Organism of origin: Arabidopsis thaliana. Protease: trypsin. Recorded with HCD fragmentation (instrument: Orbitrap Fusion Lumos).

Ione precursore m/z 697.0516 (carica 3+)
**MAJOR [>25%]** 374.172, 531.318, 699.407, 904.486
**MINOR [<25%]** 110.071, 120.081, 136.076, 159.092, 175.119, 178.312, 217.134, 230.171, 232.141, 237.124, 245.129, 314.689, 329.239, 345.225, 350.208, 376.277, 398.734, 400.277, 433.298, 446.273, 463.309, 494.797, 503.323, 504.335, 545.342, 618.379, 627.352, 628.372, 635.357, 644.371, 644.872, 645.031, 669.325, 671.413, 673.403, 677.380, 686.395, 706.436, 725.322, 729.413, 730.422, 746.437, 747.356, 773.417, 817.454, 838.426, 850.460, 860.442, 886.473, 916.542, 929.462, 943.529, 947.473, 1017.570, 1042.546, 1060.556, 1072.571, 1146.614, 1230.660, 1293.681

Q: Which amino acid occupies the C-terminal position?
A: R, that is, arginine.

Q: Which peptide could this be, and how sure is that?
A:
* (+229.16)-VAMPAPFEISSGQVTIGR	99%

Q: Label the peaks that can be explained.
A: 175.119 = y1 +R | 232.141 = y2 +G | 345.225 = y3 +I | 446.273 = y4 +T | 545.342 = y5 +V | 673.403 = y6 +Q | 730.422 = y7 +G | 817.454 = y8 +S | 904.486 = y9 +S | 1017.570 = y10 +I | 1146.614 = y11 +E | 1293.681 = y12 +F | 329.239 = b1 +(+229.16)-V | 400.277 = b2 +A | 531.318 = b3 +M | 628.372 = b4 +P | 699.407 = b5 +A | 943.529 = b7 +PF | 1072.571 = b8 +E | 886.473 = y9-H2O | 503.323 = a3 | 671.413 = a5 | 217.134 = PF-CO internal | 245.129 = PF internal | 374.172 = PFE internal | 120.081 = imm. F | 230.171 = whole tag
Another precursor seems to contribute: (+229.16)-QEMELSLIGLQNAGK(+229.16) [z=3] - 376.277 = y1 | 433.298 = y2 | 504.335 = y3 | 618.379 = y4 | 746.437 = y5 | 747.356 = b4 | 860.442 = b5 | 916.542 = y7 | 947.473 = b6 | 1060.556 = b7 | 1230.660 = b9